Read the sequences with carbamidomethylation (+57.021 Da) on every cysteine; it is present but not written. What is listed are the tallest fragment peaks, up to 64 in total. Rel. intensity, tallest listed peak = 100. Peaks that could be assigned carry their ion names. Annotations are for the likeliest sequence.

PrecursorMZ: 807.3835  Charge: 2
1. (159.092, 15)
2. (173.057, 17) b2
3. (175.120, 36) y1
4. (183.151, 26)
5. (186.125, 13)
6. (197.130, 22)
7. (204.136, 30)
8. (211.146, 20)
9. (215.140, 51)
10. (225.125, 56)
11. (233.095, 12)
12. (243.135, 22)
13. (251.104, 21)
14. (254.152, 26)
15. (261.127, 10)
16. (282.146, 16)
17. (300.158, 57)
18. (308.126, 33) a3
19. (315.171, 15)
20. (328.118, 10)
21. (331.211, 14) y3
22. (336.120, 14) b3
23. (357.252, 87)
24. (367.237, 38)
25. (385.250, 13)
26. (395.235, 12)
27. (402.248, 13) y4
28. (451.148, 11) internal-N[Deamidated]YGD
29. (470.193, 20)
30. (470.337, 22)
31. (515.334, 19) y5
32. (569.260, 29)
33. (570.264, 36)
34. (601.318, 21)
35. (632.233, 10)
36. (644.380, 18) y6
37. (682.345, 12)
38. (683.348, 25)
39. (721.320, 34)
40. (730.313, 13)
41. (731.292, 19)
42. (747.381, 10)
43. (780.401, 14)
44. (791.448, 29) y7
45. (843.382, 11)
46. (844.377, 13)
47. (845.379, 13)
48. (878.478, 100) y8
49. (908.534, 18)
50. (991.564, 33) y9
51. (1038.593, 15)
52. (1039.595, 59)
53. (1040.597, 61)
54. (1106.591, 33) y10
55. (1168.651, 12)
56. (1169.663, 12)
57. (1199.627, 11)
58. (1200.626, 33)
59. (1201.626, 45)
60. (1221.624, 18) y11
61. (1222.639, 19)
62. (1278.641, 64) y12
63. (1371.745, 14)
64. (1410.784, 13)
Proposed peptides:
  GN[Deamidated]YGDDISFELAGVR - 98%
Molecular formula: C70H104N18O26; Calculated mass: 1612.7369 Da; Mass error: +9.6 ppm; Explained intensity: 28%; Measured neutral mass: 1612.752 Da

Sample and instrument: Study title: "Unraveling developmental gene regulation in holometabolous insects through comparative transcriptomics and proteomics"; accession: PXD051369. The sample was obtained from Bombyx mori. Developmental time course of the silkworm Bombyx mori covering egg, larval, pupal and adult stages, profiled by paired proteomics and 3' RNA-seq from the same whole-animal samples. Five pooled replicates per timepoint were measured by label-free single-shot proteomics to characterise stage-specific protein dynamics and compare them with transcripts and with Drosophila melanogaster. Experimental condition: material: whole animal; time: egg, freshly laid (white); stage: egg. The sample was digested using trypsin. Instrument: Orbitrap Exploris 480 (fragmentation by HCD).